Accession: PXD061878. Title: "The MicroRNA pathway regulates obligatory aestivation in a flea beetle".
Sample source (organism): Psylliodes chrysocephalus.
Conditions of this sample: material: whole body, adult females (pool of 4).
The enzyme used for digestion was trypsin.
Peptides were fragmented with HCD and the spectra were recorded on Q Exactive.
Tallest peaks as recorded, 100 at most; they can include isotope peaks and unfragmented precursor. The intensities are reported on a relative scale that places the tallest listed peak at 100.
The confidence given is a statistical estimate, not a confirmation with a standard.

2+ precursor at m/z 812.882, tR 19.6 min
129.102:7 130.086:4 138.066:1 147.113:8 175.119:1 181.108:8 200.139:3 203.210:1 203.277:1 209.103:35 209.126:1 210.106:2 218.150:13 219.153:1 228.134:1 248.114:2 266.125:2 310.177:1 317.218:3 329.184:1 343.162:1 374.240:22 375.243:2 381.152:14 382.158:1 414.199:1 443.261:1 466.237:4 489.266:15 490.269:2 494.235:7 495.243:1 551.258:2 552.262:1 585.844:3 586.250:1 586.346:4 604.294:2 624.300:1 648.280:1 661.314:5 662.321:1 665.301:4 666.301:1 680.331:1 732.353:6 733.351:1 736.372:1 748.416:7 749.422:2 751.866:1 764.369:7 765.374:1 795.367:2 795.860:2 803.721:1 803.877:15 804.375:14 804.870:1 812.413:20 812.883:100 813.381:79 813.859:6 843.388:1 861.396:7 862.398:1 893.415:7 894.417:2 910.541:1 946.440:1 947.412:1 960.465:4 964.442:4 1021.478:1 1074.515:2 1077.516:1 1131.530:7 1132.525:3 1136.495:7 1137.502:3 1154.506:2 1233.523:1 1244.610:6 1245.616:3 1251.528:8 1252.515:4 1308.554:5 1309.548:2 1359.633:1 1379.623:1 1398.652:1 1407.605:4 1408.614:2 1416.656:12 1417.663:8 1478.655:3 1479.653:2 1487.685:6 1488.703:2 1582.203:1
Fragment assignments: 147.11 y1+; 218.15 y2+; 317.22 y3+; 374.24 y4+; 489.27 y5+; 604.29 y6+; 661.31 y7+; 732.35 y8+; 861.40 y9+; 960.47 y10+; 1074.52 y11+; 1131.53 y12+; 1244.61 y13+; 1359.63 y14+; 680.33 y14++; 1416.66 y15+; 1487.69 y16+; 209.10 b2+; 266.13 b3+; 381.15 b4+; 494.24 b5+; 551.26 b6+; 665.30 b7+; 764.37 b8+; 893.42 b9+; 964.44 b10+; 1021.48 b11+; 1136.50 b12+; 1251.53 b13+; 1308.55 b14+; 1407.61 b15+; 1478.66 b16+; 129.10 y1-H2O+; 130.09 y1-NH3+; 200.14 y2-H2O+; 843.39 y9-H2O+; 1398.65 y15-H2O+; 248.11 b3-H2O+; 648.28 b7-NH3+; 946.44 b10-H2O+; 947.41 b10-NH3+; 1233.52 b13-H2O+; 181.11 a2+; 736.37 a8+; 1379.62 a15+; 803.88 p-H2O++; 812.88 p++; 228.13 int. GVA; 343.16 int. NVE; 414.20 int. NVEA; 210.11 b2+ isotope; 219.15 y2+ isotope; 375.24 y4+ isotope; 382.16 b4+ isotope; 490.27 y5+ isotope; 495.24 b5+ isotope; 552.26 b6+ isotope; 662.32 y7+ isotope; 666.30 b7+ isotope; 733.35 y8+ isotope; 765.37 b8+ isotope; 804.38 p-H2O++ isotope; 804.87 p-H2O++ 2nd isotope; 813.38 p++ isotope; 862.40 y9+ isotope; 894.42 b9+ isotope; 1132.53 y12+ isotope; 1137.50 b12+ isotope; 1245.62 y13+ isotope; 1309.55 b14+ isotope; 1408.61 b15+ isotope; 1417.66 y15+ isotope; 1479.65 b16+ isotope
Possible peptides:
1) HAGDLGNVEAGDN[Deamidated]GVAK	0.99
Modifications: deamidation on N13; Elemental formula: C66H105N21O27; Share of listed intensity explained: 88%; Bond coverage: 16 of 16; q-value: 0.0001; Source protein: Superoxide dismutase [Cu-Zn] (PSYICH_LOCUS7006, A0A9P0CWJ3); Protein positions: 80-96; Species: Psylliodes chrysocephalus